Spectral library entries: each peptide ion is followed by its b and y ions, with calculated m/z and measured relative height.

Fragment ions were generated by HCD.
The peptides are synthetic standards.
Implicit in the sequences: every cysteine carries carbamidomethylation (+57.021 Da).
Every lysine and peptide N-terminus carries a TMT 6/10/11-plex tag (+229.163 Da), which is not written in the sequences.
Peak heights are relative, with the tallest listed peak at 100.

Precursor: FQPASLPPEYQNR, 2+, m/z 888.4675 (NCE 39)
175.12 23 y1
289.16 6 y2
377.24 100 b1
417.22 6 y3
452.22 2 y7²⁺
505.30 95 b2
580.28 37 y4
602.35 4 b3
673.39 15 b4
709.33 3 y5
760.42 46 b5
806.38 14 y6
873.50 28 b6
903.43 67 y7
1016.52 8 y8
1103.55 8 y9
1174.59 6 y10
1196.65 2 b9
1271.64 43 y11
1399.70 4 y12

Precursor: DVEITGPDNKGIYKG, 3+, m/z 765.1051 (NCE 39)
345.20 100 b1
433.30 19 y2
444.27 27 b2
562.37 5 y6²⁺
573.31 85 b3
596.36 26 y3
619.39 28 y7²⁺
676.90 1 y8²⁺
686.39 23 b4
709.44 5 y4
725.43 6 y9²⁺
753.94 8 y10²⁺
764.42 12 b10²⁺
766.47 18 y5
787.44 14 b5
792.94 6 b11²⁺
804.46 7 y11²⁺
844.46 8 b6
849.48 2 b12²⁺
861.00 3 y12²⁺
925.52 3 y13²⁺
931.01 2 b13²⁺
975.06 2 y14²⁺
1056.54 8 b8
1123.72 1 y6
1170.58 3 b9
1237.77 2 y7
1449.85 2 y9
1506.87 2 y10
1607.92 2 y11

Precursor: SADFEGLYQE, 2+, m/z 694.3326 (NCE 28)
148.06 1 y1
276.12 25 y2
439.18 10 y3
503.27 8 b3
650.33 7 b4
779.38 14 b5
836.40 56 b6
949.48 100 b7
1112.55 36 b8

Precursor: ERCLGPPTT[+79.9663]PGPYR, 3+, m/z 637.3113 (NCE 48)
175.12 100 y1
258.16 43 b2²⁺
338.18 31 y2
359.21 23 b1
394.72 13 b4²⁺
423.23 62 b5²⁺
435.24 16 y3
471.76 50 b6²⁺
492.26 17 y4
515.31 18 b2
520.28 12 b7²⁺
570.81 3 b8²⁺
589.31 92 y5
675.34 6 b3
788.43 6 b4
845.45 16 b5

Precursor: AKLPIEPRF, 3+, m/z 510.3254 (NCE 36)
166.09 3 y1
301.21 5 b1
329.74 16 b2²⁺
379.71 1 y6²⁺
386.28 38 b3²⁺
419.24 75 y3
434.80 5 b4²⁺
491.35 37 b5²⁺
548.28 2 y4
555.87 100 b6²⁺
604.39 4 b7²⁺
614.88 6 y8²⁺
658.47 3 b2
661.37 2 y5
758.42 20 y6
771.55 5 b3
871.50 5 y7

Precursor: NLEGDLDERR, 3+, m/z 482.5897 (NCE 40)
166.11 33 y2²⁺
175.12 41 y1
230.63 100 y3²⁺
288.15 6 y4²⁺
331.22 3 y2
344.21 39 b1
344.69 31 y5²⁺
430.71 6 y7²⁺
457.30 25 b2
460.26 4 y3
495.24 1 y8²⁺
551.78 2 y9²⁺
575.29 2 y4
586.34 11 b3
636.33 2 b9²⁺
643.36 6 b4
758.39 22 b5
871.47 1 b6
986.50 5 b7

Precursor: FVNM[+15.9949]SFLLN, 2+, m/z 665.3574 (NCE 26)
133.06 15 y1
246.14 26 y2
359.23 4 y3
476.31 3 b2
590.35 5 b3
737.39 8 b4
824.42 32 b5
953.48 4 y8
971.49 93 b6
1084.57 100 b7
1197.65 11 b8

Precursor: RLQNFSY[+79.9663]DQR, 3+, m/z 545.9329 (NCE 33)
175.12 8 y1
193.64 2 b1²⁺
303.18 98 y2
314.21 3 b3²⁺
371.23 6 b4²⁺
386.27 1 b1
418.20 1 y3
444.77 6 b5²⁺
448.17 1 y6²⁺
488.28 7 b6²⁺
499.36 2 b2
609.80 6 b7²⁺
661.23 4 y4
667.31 100 b8²⁺
731.34 4 b9²⁺
748.27 7 y5
895.33 2 y6

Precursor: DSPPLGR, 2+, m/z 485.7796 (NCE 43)
175.12 100 y1
232.14 13 y2
345.20 26 b1
432.23 51 b2
442.28 5 y4
529.28 3 b3
539.33 12 y5
626.36 41 y6

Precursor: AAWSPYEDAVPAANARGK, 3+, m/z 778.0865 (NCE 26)
301.21 21 b1
372.24 27 b2
387.74 2 y5²⁺
433.30 5 y2
507.31 61 y8²⁺
556.84 9 y9²⁺
558.32 37 b3
592.36 100 y10²⁺
645.36 52 b4
649.87 15 y11²⁺
714.39 5 y12²⁺
795.93 5 y13²⁺
844.45 52 y14²⁺
887.97 28 y15²⁺
905.47 3 b6
981.01 19 y16²⁺
1013.61 42 y8
1016.53 13 y17²⁺
1149.54 19 b8
1220.58 8 b9
1319.65 8 b10